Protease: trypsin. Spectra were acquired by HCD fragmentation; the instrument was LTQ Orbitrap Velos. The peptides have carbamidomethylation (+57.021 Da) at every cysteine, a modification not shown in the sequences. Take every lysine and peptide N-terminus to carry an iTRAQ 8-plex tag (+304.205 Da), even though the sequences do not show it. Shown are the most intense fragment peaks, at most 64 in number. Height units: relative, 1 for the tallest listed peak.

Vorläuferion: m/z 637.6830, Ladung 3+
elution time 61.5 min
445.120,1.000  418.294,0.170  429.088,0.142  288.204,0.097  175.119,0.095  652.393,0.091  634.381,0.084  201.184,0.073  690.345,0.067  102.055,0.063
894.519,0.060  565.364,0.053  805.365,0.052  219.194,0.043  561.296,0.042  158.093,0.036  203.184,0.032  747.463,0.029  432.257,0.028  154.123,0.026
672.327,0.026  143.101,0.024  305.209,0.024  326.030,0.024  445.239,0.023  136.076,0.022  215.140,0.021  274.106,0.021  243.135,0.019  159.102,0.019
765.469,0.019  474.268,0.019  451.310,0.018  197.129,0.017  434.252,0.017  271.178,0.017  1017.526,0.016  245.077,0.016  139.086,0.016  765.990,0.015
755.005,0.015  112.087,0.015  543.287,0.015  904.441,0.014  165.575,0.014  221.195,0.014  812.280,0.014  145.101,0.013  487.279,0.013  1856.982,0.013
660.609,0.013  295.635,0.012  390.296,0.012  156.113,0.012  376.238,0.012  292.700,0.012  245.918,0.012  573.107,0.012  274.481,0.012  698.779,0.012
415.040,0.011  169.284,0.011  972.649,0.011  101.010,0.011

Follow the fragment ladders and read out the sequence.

The precursor ion (m/z 637.6830, charge 3+) has a neutral mass of 1910.027 Da.

Beginning at water plus a proton (19.018), read the y ions from the C-terminus:
y1 175.119: +156.101 = R
y2 288.204: +113.085 = L/I
y 474.268: +186.064 = a gap consistent with W, or A + D, or E + G
y 561.296: +87.028 = S
y 690.345: +129.049 = E
y 805.365: +115.020 = D
y 904.441: +99.076 = V
y 1017.526: +113.085 = L/I
Last y -> MH+ (whole peptide): 893.51 = a gap, not read here

The b series goes from the N-terminus, and its starting value is a proton (1.007):
b1 418.294: +417.287 = L/I with the terminal +304.21
b2 565.364: +147.070 = F
b3 652.393: +87.029 = S
b4 765.469: +113.076 = L/I
b5 894.519: +129.050 = E

Partial sequence: LFSLELVDES<186.064>LR. I and L are not distinguished.

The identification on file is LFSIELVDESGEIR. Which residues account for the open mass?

186.064 Da is GE, whose residues add up to 186.064.
Calculated mass 1910.030 Da; observed 1910.027 Da.

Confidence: 99%
Marked peaks:
ion	m/z
Imm-E	102.055
Imm-R-NH3	112.087
y1-NH3	158.093
y1	175.119
y2-NH3	271.178
internal ESG	274.106
y2	288.204
tag ion	305.209
a1	390.296
b1	418.294
y4	474.268
y5-H2O	543.287
y5	561.296
b2	565.364
b3-H2O	634.381
b3	652.393
y6-H2O	672.327
y6	690.345
b4-H2O	747.463
b4	765.469
y7	805.365
b5	894.519
y8	904.441
y9	1017.526